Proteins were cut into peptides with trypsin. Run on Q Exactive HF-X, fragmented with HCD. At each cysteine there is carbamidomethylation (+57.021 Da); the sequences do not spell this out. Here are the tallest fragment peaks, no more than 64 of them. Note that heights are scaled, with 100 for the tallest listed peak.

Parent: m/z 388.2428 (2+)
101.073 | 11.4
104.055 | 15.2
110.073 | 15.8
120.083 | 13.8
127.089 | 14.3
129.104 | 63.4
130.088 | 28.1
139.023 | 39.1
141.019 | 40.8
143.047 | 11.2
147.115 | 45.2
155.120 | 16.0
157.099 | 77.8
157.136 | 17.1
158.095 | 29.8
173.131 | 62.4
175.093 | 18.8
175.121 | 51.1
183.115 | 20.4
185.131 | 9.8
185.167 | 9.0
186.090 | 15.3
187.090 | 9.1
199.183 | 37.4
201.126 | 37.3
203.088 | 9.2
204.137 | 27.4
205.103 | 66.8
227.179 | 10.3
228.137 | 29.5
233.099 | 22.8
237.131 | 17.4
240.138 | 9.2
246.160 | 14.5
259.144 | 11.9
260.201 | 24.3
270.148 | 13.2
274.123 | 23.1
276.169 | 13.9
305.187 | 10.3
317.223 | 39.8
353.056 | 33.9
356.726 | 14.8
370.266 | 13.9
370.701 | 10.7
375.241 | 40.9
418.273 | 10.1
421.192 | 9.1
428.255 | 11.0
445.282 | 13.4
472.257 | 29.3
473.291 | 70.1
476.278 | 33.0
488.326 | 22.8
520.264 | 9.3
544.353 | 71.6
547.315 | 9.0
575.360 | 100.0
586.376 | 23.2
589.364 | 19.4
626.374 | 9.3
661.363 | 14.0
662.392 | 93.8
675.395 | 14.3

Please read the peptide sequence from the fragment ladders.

For precursor m/z 388.2428 and charge 2+: neutral mass 774.471 Da.

y series | from C-terminus | start H2O + H+ (19.018):
y1 175.121: +156.103 = R
y2 276.169: +101.048 = T
y3 375.241: +99.072 = V
y4 488.326: +113.085 = L/I
y5 575.360: +87.034 = S
y6 662.392: +87.032 = S
From the final y ion to the full peptide (MH+): 113.09 = L/I

Match: LSSLVTR, calculated mass 774.460 Da. The steps do not tell L from I, so the letters chosen there are not shown by the ladders.

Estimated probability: 0.95
Fragment annotation: 575.360 [y5], 662.392 [y6], 173.131 [a2], 175.121 [y1], 375.241 [y3], 201.126 [b2], 158.095 [y1-17], 488.326 [y4], 183.115 [b2-18], 276.169 [y2], 270.148 [b3-18], 259.144 [y2-17]